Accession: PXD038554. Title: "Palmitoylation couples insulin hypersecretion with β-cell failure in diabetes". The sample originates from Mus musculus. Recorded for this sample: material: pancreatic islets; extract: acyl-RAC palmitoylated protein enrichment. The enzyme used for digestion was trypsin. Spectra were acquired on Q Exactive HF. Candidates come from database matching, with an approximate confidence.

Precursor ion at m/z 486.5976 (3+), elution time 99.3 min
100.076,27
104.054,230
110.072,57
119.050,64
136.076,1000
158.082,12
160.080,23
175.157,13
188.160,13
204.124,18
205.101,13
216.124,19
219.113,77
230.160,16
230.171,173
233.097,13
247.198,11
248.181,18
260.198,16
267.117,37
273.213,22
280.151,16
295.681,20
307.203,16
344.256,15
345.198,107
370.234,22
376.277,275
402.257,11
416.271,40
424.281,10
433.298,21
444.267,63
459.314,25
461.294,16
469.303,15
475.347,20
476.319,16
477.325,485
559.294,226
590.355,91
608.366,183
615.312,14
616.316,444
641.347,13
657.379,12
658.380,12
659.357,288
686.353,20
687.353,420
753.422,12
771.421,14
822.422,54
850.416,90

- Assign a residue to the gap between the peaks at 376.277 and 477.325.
  The gap amounts to 101.048; the matching residue is threonine (T) at residue mass 101.048.

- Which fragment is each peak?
  104.05 [imm. M] | 136.08 [imm. Y] | 205.10 [internal MT-CO] | 230.16 [y2-H2O(2+)] | 230.17 [whole tag] | 233.10 [internal MT] | 295.68 [y3-H2O(2+)] | 345.20 [b1] | 376.28 [y1] | 416.27 [a2] | 444.27 [b2] | 459.31 [y2-H2O] | 477.33 [y2] | 559.29 [b3] | 590.36 [y3-H2O] | 608.37 [y3] | 616.32 [b4] | 659.36 [a5] | 687.35 [b5] | 753.42 [y4-H2O] | 822.42 [a6] | 850.42 [b6]

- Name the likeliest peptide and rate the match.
  * [+229.1629]-DVDGAYMTK[+229.1629] - firm